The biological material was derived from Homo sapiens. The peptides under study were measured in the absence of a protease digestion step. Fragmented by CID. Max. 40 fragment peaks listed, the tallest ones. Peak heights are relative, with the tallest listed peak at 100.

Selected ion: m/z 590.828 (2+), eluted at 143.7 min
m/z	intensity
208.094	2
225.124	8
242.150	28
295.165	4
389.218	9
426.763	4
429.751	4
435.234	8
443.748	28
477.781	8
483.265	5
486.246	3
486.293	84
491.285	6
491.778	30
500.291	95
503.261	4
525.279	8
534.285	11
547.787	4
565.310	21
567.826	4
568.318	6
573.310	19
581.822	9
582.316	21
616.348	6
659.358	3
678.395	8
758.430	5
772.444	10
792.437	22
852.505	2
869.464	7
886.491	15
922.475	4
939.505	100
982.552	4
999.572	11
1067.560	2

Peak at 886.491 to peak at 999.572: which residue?
The gap amounts to 113.081; the matching residue is leucine or isoleucine (L/I) at residue mass 113.084.

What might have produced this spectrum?
IQFNLRNLY
Assignment confidence: 0.99

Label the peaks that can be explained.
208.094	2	?
225.124	8	b2-NH3
242.150	28	b2
295.165	4	y2
389.218	9	b3
426.763	4	?
429.751	4	?
435.234	8	b7-NH3++
443.748	28	b7++
477.781	8	?
483.265	5	?
486.246	3	?
486.293	84	?
491.285	6	b8-H2O++
491.778	30	b8-NH3++
500.291	95	b8++
503.261	4	b4
525.279	8	?
534.285	11	y8++
547.787	4	?
565.310	21	y4
567.826	4	?
568.318	6	?
573.310	19	?
581.822	9	p-H2O++
582.316	21	p-NH3++
616.348	6	b5
659.358	3	?
678.395	8	y5
758.430	5	?
772.444	10	b6
792.437	22	y6
852.505	2	?
869.464	7	b7-NH3
886.491	15	b7
922.475	4	y7-NH3
939.505	100	y7
982.552	4	b8-NH3
999.572	11	b8
1067.560	2	y8

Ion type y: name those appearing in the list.
y2, y4, y5, y6, y7 and y8.

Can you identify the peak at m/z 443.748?
That's b7++ at m/z 443.748, in other words the first 7 residues (IQFNLRN), charge 2+.

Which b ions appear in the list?
b2, b3, b4, b5, b6, b7 and b8.

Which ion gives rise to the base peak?
The peak at m/z 939.505 is y7: the last 7 residues (FNLRNLY), charge 1+.